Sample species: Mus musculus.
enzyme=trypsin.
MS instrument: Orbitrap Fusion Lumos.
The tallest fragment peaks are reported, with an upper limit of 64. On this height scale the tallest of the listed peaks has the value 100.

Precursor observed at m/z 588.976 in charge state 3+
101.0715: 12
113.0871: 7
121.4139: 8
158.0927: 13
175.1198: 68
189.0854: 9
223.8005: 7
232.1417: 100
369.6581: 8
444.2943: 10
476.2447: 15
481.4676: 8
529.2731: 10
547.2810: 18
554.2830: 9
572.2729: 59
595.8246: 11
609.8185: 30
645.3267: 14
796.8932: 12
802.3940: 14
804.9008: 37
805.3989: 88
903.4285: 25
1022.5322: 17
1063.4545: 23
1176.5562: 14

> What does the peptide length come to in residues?
Residues: 13.

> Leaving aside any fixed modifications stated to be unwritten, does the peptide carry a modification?
Yes, modified as follows: a TMTpro tag on the N-terminus and carbamidomethylation on C4.

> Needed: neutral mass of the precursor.
From (m/z − 1.00728) × 3 we get 1763.906 Da.

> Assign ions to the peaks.
| m/z | ion |
|---|---|
| 175.12 | y1 |
| 476.24 | y4 |
| 547.28 | y5 |
| 903.43 | y9 |
| 1063.45 | y10 |
| 1176.56 | y11 |
| 609.82 | b8^2 |
| 645.33 | b9^2 |
| 158.09 | y1-17 |
| 529.27 | y5-18 |
| 101.07 | Q immonium |

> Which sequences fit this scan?
[TMTpro]-RQLC[Carbamidomethyl]GGNQAATER (99%)

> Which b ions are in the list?
b8 and b9.

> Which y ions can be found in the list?
y1, y4, y5, y9, y10 and y11.

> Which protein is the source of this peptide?
Ran-binding protein 10 (Ranbp10, Q6VN19), residues 498 to 510.